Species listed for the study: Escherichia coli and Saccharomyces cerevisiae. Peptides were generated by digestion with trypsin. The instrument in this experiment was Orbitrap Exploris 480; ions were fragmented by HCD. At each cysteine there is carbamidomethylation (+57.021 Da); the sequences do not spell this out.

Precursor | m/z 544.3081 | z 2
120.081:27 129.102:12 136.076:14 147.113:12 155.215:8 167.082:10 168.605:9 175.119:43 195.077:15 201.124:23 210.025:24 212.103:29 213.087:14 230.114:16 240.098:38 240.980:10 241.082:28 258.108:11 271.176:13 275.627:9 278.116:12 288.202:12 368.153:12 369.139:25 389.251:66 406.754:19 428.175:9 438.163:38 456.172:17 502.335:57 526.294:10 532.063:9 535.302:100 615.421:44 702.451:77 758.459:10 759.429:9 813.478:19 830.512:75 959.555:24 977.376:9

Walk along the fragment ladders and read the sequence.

Precursor at m/z 544.3081 and 2+, hence neutral mass 1086.602 Da.

Reading from the C-terminal end, the y series starts at water plus a proton (19.018):
y1 175.119: +156.101 = R
y2 288.202: +113.083 = L/I
y3 389.251: +101.049 = T
y4 502.335: +113.084 = L/I
y5 615.421: +113.086 = L/I
y6 702.451: +87.030 = S
y7 830.512: +128.061 = Q
y8 959.555: +129.043 = E
Last y ion to whole peptide (MH+): 128.05 = Q

For the matched peptide, QEQSLITIR, the calculated mass is 1086.603 Da. Note that the steps do not separate L from I.

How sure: high, 99%
Interpreted peaks: y1 at 175.119 | int. SL at 201.124 | a2 at 230.114 | b2-H2O at 240.098 | b2-NH3 at 241.082 | b2 at 258.108 | y2-NH3 at 271.176 | y2 at 288.202 | b3-H2O at 368.153 | b3-NH3 at 369.139 | y3 at 389.251 | y7-H2O²⁺ at 406.754 | b4-NH3 at 456.172 | y4 at 502.335 | parent-H2O²⁺ at 535.302 | y5 at 615.421 | y6 at 702.451 | y7-NH3 at 813.478 | y7 at 830.512 | y8 at 959.555